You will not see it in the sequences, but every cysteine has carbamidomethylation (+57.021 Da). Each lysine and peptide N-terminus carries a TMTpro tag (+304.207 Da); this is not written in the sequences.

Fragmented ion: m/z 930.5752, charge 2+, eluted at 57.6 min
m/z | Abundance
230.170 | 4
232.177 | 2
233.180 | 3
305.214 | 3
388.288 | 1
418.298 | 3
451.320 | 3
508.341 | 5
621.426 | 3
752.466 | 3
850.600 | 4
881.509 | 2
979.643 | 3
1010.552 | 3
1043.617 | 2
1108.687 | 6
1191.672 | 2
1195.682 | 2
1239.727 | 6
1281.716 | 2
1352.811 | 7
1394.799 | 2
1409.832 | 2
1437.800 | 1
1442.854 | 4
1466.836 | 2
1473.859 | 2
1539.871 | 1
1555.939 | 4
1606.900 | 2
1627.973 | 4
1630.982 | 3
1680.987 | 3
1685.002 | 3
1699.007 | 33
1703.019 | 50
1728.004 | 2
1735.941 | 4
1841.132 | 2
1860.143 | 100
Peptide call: LKEEMLGK (99%)
Monoisotopic mass: 1859.1372 Da
Mass error: -0.7 ppm
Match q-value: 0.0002
Species: Rattus norvegicus
Observed mass: 1859.136 Da
Order taken from the database: none
Fragment ions: 1860.143 is parent | 1352.811 is b6 | 1239.727 is b5 | 1108.687 is b4 | 508.341 is y2 | 1442.854 is y7 | 850.600 is b2 | 979.643 is b3 | 305.214 is intact tag | 1010.552 is y6 | 451.320 is y1 | 752.466 is y4 | 621.426 is y3 | 418.298 is b1 | 881.509 is y5 | 1409.832 is b7

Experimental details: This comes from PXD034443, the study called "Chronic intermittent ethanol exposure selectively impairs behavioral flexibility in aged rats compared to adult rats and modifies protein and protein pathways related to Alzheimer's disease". Taxonomy: Rattus norvegicus. Sample details: material: hippocampus; time: aged (70 weeks old at start); tmt mix: ethanol gavage and water gavage rats; fraction: 12. Enzymatic digestion was performed using trypsin. Spectrometer: Q Exactive HF.